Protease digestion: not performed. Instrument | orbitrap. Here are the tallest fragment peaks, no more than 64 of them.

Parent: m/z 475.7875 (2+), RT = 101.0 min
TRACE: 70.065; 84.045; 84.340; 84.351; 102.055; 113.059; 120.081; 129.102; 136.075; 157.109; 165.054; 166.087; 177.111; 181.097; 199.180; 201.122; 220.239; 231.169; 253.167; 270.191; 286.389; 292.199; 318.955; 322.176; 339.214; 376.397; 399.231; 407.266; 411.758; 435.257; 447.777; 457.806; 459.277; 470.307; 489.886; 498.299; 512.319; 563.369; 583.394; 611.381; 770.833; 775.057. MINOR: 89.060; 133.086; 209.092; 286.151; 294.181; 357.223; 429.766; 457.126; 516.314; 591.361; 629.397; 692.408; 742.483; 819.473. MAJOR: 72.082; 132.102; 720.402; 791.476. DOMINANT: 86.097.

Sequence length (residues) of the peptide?
Its length is 8 residues.

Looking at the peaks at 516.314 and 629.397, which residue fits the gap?
It works out to 113.083, which fits leucine or isoleucine (L/I) (residue mass 113.084).

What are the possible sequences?
(-17.03)-QPLLREVL
Certainty: almost certain, 99%

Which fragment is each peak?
{"132.102": "y1", "231.169": "y2", "516.314": "y4", "629.397": "y5", "742.483": "y6", "209.092": "b2", "322.176": "b3", "435.257": "b4", "591.361": "b5", "720.402": "b6", "819.473": "b7", "498.299": "y4-H2O", "611.381": "y5-H2O", "411.758": "y7-NH3++", "84.045": "a1", "181.097": "a2", "294.181": "a3", "407.266": "a4", "563.369": "a5", "692.408": "a6", "791.476": "a7", "270.191": "int LR", "286.151": "int RE", "399.231": "int LRE", "512.319": "int LLRE", "70.065": "immonium P", "72.082": "immonium V", "86.097": "immonium L/I", "102.055": "immonium E"}

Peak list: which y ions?
y1, y2, y4, y5 and y6.

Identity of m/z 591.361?
m/z 591.361 is b5: the first 5 residues (QPLLR), charge 1+.

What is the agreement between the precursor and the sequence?
With a calculated m/z of 475.7871, the error comes to +0.8 ppm.

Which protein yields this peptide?
Proteasome subunit beta type-4 (PSMB4, P28070), residues 192 to 199 (shared; other genes: 1).